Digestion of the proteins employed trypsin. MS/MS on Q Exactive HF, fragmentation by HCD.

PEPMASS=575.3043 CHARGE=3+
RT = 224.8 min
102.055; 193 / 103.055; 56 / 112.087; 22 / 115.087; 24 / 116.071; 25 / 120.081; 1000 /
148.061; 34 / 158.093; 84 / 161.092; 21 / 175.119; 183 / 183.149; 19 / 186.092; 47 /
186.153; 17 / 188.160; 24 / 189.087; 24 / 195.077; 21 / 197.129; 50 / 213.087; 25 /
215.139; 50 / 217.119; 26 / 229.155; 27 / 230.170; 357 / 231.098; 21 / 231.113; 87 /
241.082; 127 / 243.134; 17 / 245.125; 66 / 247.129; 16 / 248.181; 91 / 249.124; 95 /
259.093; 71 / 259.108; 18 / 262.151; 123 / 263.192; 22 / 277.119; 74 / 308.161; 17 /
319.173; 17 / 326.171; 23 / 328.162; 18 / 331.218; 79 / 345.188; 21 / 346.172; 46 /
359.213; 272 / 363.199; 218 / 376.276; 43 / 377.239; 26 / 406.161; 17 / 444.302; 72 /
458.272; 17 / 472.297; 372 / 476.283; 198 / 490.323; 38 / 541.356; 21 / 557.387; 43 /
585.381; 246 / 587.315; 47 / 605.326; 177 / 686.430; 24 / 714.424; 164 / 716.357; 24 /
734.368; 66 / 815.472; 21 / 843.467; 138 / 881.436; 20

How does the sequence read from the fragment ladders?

Precursor record: m/z 575.3043 | charge 3+ | neutral mass 1722.891 Da.

y series, C-terminal residue first, counted from water plus a proton (19.018):
y1 175.119: +156.101 = R
y2 262.151: +87.032 = S
y3 363.199: +101.048 = T
y4 476.283: +113.084 = L/I
y5 605.326: +129.043 = E
y6 734.368: +129.042 = E
y7 881.436: +147.068 = F
Mass difference, last y ion to MH+: 842.46 = a gap that this step does not resolve

b ladder from the N-terminus, baseline proton = 1.007:
b1 359.213: +358.206 = E with the terminal +229.16
b2 472.297: +113.084 = L/I
b3 585.381: +113.084 = L/I
b4 714.424: +129.043 = E
b5 843.467: +129.043 = E

The match is (+229.16)-ELLEEFEEITSR (calculated mass 1722.888 Da). Note that the steps do not separate L from I.

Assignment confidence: confident, 99%
Peak assignments: 120.081: imm(F) | 472.297: b2 | 230.170: cleaved tag | 359.213: b1 | 585.381: b3 | 363.199: y3 | 476.283: y4 | 102.055: imm(E) | 175.119: y1 | 605.326: y5 | 714.424: b4 | 843.467: b5 | 241.082: internal EE-H2O | 262.151: y2 | 249.124: internal EF-CO | 158.093: y1-NH3 | 331.218: a1 | 277.119: internal EF | 444.302: a2 | 259.093: internal EE | 734.368: y6 | 245.125: y2-NH3 | 215.139: internal IT | 197.129: internal IT-H2O | 587.315: y5-H2O | 346.172: y3-NH3 | 557.387: a3 | 189.087: internal TS | 716.357: y6-H2O | 686.430: a4 | 112.087: imm(R-NH3) | 345.188: y3-H2O | 231.098: internal EE-CO | 815.472: a5 | 161.092: internal TS-CO | 881.436: y7 | 259.108: internal EF-H2O | 458.272: y4-H2O | 243.134: internal LE | 406.161: internal EEF